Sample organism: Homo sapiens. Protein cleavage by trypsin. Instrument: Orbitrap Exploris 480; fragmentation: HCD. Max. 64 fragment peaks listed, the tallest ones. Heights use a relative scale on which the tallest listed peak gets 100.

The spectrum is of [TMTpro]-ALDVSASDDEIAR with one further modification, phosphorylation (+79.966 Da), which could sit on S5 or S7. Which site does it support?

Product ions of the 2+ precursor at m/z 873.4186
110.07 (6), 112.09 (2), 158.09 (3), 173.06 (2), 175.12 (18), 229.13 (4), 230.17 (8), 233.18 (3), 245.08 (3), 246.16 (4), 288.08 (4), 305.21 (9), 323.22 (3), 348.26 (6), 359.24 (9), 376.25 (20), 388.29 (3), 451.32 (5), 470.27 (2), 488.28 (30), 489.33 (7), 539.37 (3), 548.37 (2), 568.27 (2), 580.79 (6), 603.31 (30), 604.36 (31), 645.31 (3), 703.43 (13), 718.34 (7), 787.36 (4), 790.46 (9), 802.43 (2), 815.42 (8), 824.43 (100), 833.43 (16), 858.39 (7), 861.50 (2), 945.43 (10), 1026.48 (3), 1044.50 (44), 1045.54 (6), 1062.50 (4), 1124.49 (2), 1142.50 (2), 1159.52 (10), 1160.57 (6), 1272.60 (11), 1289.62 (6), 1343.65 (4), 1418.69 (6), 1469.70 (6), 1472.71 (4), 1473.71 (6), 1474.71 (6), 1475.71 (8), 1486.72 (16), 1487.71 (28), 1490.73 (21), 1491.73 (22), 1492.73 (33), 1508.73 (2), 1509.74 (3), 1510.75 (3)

It is S7, and not S5, that fits b5 at 790.46 and b6 at 861.50. The site turns out to be S7: [TMTpro]-ALDVSAS[Phospho]DDEIAR.

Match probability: 99%
What each peak is:
- immonium R-NH3, 112.09
- y1-NH3, 158.09
- y1, 175.12
- y2-NH3, 229.13
- internal DE, 245.08
- y2, 246.16
- cleaved tag, 305.21
- a1, 348.26
- y3, 359.24
- b1, 376.25
- y4-H2O, 470.27
- y4, 488.28
- b2, 489.33
- y5, 603.31
- b3, 604.36
- b4, 703.43
- y6, 718.34
- y7-H3PO4, 787.36
- b5, 790.46
- p-H3PO4 2+, 824.43
- y8-H3PO4, 858.39
- b6, 861.50
- y9-H3PO4, 945.43
- y10-H3PO4, 1044.50
- y11-H3PO4, 1159.52
- b9-H3PO4, 1160.57
- y12-H3PO4, 1272.60
- b10-H3PO4, 1289.62